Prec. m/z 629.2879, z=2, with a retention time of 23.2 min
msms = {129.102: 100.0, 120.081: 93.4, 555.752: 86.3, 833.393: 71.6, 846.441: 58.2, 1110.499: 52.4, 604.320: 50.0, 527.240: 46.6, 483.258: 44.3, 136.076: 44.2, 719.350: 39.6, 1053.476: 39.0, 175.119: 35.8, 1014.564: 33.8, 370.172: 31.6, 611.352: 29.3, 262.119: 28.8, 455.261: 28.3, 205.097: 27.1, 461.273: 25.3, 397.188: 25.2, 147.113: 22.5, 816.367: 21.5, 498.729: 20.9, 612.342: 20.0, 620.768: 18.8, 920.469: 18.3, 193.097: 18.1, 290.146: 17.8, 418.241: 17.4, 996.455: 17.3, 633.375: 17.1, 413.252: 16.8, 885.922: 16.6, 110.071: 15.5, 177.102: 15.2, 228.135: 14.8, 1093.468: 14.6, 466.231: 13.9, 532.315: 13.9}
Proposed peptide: FGGYNDWKDR
P(correct): 0.99
Mods: none
Elemental formula: C57H76N16O17
Calculated mass: 1256.5574 Da
Precursor error: +3.0 ppm
Bond coverage: 9 of 9
Protein match: Xylose isomerase domain-containing protein TIM barrel (Celly_1663, F0RAT1)
Residues: 258-267
Measured neutral mass: 1256.561 Da
Residues the ladder does not order: none
Peak labels: 120.08 is immonium F, 555.75 is y9²⁺, 833.39 is y6, 1110.50 is y9, 604.32 is y4, 527.24 is y8²⁺, 136.08 is immonium Y, 719.35 is y5, 1053.48 is y8, 175.12 is y1, 262.12 is b3, 205.10 is b2, 816.37 is y6-NH3, 498.73 is y7²⁺, 620.77 is precursor-NH3²⁺, 290.15 is y2, 418.24 is y3, 996.46 is y7, 177.10 is a2, 1093.47 is y9-NH3

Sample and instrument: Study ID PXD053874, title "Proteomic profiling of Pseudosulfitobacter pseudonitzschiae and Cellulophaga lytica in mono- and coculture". Organisms in this study: Cellulophaga lytica and Pseudosulfitobacter pseudonitzschiae. Proteolysis: trypsin. Fragmentation: HCD; instrument: Orbitrap Exploris 480.